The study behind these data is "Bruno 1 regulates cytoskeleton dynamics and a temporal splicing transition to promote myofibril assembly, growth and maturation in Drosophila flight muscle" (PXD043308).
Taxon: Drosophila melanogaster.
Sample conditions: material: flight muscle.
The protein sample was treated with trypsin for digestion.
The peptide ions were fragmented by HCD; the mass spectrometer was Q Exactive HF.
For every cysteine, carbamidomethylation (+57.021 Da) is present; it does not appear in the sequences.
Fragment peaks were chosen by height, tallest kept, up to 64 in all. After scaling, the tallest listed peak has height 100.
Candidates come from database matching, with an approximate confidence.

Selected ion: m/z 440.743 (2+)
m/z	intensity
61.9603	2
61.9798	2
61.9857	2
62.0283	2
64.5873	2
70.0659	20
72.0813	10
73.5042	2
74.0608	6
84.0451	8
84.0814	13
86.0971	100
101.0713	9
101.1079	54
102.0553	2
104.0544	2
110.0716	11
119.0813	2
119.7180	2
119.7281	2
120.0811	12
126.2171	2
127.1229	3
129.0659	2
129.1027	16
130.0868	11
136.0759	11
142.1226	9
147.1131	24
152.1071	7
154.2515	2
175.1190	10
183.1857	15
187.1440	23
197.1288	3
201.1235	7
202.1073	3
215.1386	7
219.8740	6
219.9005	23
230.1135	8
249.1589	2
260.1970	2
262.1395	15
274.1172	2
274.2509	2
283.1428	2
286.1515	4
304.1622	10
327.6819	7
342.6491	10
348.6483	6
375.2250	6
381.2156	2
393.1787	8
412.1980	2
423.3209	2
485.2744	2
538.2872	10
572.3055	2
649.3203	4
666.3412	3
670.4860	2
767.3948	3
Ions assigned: {"imm(L/I)": 86.0971, "imm(K)": 101.1079, "y1": 147.1131, "a2": 187.1440, "y1-H2O": 129.1027, "y2": 262.1395, "imm(K-NH3)": 84.0814, "imm(Y)": 136.0759, "y1-NH3": 130.0868, "y4": 538.2872, "imm(Q)": 101.0713, "imm(Q-NH3)": 84.0451, "internal-TQY": 393.1787, "b2": 215.1386, "imm(T)": 74.0608, "y3": 375.2250, "y5-NH3": 649.3203, "y5": 666.3412, "b2-H2O": 197.1288, "y6": 767.3948}
Leading candidate: LTQYIDK
Confidence: 99%
Explained intensity: 59%; Backbone bonds with an ion: 6 of 6; Observed mass: 879.471 Da; Order taken from the database: none